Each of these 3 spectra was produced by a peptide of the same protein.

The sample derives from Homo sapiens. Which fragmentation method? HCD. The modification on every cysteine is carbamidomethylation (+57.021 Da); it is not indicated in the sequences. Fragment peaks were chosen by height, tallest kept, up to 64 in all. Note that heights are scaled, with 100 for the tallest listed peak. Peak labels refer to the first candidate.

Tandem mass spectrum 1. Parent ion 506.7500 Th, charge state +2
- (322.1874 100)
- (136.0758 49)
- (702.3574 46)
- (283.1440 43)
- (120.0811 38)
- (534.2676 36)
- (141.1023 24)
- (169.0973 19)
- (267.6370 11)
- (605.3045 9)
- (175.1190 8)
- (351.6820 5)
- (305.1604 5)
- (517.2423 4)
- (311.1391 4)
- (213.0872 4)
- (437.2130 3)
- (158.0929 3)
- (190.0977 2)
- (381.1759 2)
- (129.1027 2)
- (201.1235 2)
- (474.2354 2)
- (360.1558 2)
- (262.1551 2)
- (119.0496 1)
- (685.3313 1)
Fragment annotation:
120.0811 imm F
136.0758 imm Y
141.1023 internal PA-CO
158.0929 y1-NH3
169.0973 internal PA
175.1190 y1
213.0872 internal PD
267.6370 y4(2+)
283.1440 a2
305.1604 y2-NH3
311.1391 b2
322.1874 y2
351.6820 y6(2+)
360.1558 internal PDF
381.1759 internal PAPD
437.2130 y3
517.2423 y4-NH3
534.2676 y4
605.3045 y5
685.3313 y6-NH3
702.3574 y6
Top hit: FYPAPDFR (prob. 99%)

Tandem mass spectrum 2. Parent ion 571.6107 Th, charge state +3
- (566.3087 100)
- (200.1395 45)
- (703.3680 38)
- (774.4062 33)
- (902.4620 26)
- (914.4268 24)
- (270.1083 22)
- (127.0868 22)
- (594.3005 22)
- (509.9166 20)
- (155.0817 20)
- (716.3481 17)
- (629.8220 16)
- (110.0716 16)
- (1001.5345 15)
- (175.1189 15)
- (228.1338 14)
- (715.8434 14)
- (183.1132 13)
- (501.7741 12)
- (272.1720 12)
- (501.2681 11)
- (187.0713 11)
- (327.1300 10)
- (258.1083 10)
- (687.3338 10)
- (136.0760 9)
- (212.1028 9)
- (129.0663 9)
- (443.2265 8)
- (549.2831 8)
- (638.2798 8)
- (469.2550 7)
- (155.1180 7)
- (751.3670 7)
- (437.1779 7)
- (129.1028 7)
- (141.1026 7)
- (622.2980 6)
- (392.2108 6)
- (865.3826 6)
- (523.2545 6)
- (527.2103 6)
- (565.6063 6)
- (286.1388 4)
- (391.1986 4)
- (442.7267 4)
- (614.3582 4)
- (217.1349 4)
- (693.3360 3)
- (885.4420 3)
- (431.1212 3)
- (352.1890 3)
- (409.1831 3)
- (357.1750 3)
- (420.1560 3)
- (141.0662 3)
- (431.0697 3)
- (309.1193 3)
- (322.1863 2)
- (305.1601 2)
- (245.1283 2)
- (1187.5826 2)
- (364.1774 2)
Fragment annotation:
110.0716 imm H
127.0868 internal GP-CO
129.0663 b2
155.0817 internal GP
175.1189 y1
187.0713 internal DA
200.1395 internal VQ-CO
212.1028 internal GPG
217.1349 internal PF-CO
228.1338 internal VQ
245.1283 internal PF
258.1083 internal AGE
270.1083 internal PGD
286.1388 internal GEV
305.1601 y2-NH3
322.1863 y2
327.1300 internal GPGD
352.1890 y5(2+)
357.1750 internal EVQ
437.1779 b6-H2O
443.2265 y7-NH3(2+)
469.2550 y3
501.2681 y8(2+)
501.7741 y8(2+) M+1
509.9166 y14(3+)
527.2103 internal PGDAGE
549.2831 y4-NH3
565.6063 prec-H2O(3+)
566.3087 y4
594.3005 y10(2+)
629.8220 y11(2+)
687.3338 y12(2+)
703.3680 y5
715.8434 y13(2+)
716.3481 y13(2+) M+1
774.4062 y6
885.4420 y7-NH3
902.4620 y7
1001.5345 y8
1187.5826 y10
Top hit: GAGPGDAGEVQAHPFFR (prob. 99%)

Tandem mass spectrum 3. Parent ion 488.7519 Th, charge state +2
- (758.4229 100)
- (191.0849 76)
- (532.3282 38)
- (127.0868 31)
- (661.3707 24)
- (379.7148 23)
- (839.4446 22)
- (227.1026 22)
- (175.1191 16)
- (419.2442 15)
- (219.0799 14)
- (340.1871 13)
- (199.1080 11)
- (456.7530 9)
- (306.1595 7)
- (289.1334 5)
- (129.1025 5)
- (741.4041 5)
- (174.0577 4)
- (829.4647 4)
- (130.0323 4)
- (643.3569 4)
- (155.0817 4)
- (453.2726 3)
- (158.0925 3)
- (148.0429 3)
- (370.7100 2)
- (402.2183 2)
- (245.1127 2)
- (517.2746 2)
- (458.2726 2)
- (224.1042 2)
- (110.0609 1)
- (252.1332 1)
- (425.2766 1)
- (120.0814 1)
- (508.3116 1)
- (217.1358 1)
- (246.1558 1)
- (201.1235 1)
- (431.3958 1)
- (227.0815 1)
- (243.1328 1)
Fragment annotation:
155.0817 b2-CH4SO
158.0925 y1-NH3
175.1191 y1
191.0849 a2
199.1080 internal PE-CO
219.0799 b2
227.1026 internal PE
243.1328 internal EI
252.1332 b3-CH4SO
289.1334 y2-NH3
306.1595 y2
340.1871 internal PEI
370.7100 y6-H2O(2+)
379.7148 y6(2+)
402.2183 y3-NH3
419.2442 y3
453.2726 internal PEIL
456.7530 prec-CH4SO(2+)
532.3282 y4
643.3569 y5-H2O
661.3707 y5
741.4041 y6-NH3
758.4229 y6
829.4647 y7
Top hit: M(+15.99)APEILMR (prob. 99%)

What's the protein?
Ribosomal protein S6 kinase beta-1 (RPS6KB1, P23443).

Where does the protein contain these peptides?
FYPAPDFR (10-17), MAPEILMR (260-267), GAGPGDAGEVQAHPFFR (337-353).

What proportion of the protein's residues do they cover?
33 of 525 amino acid residues (6%).